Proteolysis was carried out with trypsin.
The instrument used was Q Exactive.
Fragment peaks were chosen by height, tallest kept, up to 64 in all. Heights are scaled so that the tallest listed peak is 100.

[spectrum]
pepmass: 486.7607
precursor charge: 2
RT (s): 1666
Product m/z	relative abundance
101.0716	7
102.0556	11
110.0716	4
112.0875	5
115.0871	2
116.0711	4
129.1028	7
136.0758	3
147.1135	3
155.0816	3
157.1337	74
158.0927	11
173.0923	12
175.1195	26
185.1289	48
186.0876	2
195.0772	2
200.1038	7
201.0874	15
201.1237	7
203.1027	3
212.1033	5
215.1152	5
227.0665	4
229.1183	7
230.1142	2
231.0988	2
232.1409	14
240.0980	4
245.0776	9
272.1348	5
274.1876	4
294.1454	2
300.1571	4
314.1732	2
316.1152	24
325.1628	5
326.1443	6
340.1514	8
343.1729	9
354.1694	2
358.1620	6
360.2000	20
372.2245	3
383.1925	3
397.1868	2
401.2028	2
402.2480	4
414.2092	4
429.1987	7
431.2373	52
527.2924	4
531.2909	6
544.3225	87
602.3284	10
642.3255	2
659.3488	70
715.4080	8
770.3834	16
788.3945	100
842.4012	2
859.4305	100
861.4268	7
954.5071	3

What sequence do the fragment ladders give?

Given a precursor m/z of 486.7607 and a charge of 2+, the neutral mass equals 971.507 Da.

y series from the C-terminal end, starting value H2O + H+ (19.018):
y1 175.1195: +156.1017 = R
y2 232.1409: +57.0214 = G
y3 360.2000: +128.0591 = Q
y4 431.2373: +71.0373 = A
y5 544.3225: +113.0852 = L/I
y6 659.3488: +115.0263 = D
y7 788.3945: +129.0457 = E
y8 859.4305: +71.0360 = A
The last y ion falls 113.08 short of MH+, which corresponds to L/I

b series, reading in from the N-terminus, initial value a proton (1.007):
b2 185.1289: +184.1216 = a gap that fits A + L/I (order open)
b3 314.1732: +129.0443 = E
b4 429.1987: +115.0255 = D

IAEDLAQGR is the matched peptide, and its calculated mass is 971.504 Da. The steps do not tell L from I, so the letters chosen there are not shown by the ladders.

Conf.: 99%
Fragment matches: 175.1195 y1; 232.1409 y2; 360.2000 y3; 431.2373 y4; 544.3225 y5; 659.3488 y6; 788.3945 y7; 859.4305 y8; 185.1289 b2; 314.1732 b3; 429.1987 b4; 158.0927 y1-NH3; 215.1152 y2-NH3; 343.1729 y3-NH3; 414.2092 y4-NH3; 527.2924 y5-NH3; 642.3255 y6-NH3; 770.3834 y7-H2O; 842.4012 y8-NH3; 157.1337 a2; 401.2028 a4; 173.0923 int AE-CO; 186.0876 int QG; 200.1038 int AQ; 201.0874 int AE; 201.1237 int DL-CO; 227.0665 int ED-H2O; 229.1183 int DL; 245.0776 int ED; 300.1571 int DLA; 316.1152 int AED; 340.1514 int EDL-H2O; 358.1620 int EDL; 101.0716 immonium Q; 102.0556 immonium E; 112.0875 immonium R-NH3